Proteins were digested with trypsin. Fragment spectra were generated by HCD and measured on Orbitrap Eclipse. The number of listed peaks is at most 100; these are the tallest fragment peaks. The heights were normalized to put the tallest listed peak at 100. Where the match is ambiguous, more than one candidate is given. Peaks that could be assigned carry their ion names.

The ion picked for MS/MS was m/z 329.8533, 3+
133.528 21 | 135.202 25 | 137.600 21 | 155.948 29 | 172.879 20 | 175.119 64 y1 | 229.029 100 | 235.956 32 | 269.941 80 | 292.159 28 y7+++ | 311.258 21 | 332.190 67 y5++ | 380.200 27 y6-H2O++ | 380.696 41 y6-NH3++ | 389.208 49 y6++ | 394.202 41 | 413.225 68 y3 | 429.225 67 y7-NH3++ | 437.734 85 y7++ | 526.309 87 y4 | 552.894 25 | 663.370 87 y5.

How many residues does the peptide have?
It contains 8 residues.

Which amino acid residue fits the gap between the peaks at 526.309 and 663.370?
The peaks are 137.061 apart, matching histidine (H) with residue mass 137.059.

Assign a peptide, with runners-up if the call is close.
1. LPNHLTHR - 0.99